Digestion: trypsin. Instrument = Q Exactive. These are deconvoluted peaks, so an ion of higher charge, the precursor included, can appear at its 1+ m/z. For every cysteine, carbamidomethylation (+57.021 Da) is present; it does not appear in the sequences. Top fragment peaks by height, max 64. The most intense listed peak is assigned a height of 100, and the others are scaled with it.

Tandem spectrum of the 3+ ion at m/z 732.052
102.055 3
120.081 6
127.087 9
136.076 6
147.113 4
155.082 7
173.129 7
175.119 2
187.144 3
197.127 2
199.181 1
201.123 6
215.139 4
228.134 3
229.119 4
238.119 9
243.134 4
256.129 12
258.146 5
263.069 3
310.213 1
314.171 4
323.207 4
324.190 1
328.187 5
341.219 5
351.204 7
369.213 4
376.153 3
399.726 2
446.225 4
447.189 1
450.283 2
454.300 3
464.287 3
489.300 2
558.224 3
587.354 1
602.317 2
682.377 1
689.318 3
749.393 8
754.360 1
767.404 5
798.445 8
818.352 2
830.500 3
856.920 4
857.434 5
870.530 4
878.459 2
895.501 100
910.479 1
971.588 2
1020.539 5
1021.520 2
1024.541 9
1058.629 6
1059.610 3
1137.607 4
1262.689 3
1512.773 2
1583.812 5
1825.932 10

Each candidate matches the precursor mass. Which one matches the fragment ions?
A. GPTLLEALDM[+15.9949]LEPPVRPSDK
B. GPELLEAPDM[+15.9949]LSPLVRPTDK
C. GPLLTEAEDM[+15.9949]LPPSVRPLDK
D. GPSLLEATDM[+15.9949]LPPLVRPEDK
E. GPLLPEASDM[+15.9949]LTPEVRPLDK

The peptide is GPTLLEALDM[+15.9949]LEPPVRPSDK (A). Counting the matched b and y ions gives 16 for A, 4 for B, 9 for C, 4 for D and 5 for E.

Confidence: 99%
Ion assignments:
  102.06 imm(E)
  127.09 a(2)+
  147.11 y(1)+
  155.08 b(2)+
  187.14 int. TL-CO
  197.13 int. PV
  201.12 int. LD-CO
  215.14 int. TL
  228.13 a(3)+
  229.12 int. LD
  238.12 b(3)-H2O+
  243.13 int. LE
  256.13 b(3)+
  263.07 int. DM[+15.9949]
  314.17 int. LEA
  341.22 a(4)+
  351.20 y(6)++
  369.21 b(4)+
  376.15 int. LDM[+15.9949]
  399.73 y(7)++
  446.23 y(4)+
  447.19 int. ALDM[+15.9949]
  450.28 int. PPVR
  464.29 b(5)-H2O+
  682.38 b(7)+
  798.45 y(7)+
  895.50 y(8)+
  910.48 b(9)+
  1020.54 y(18)++
  1024.54 y(9)+
  1512.77 y(13)+
  1583.81 y(14)+
  1825.93 y(16)+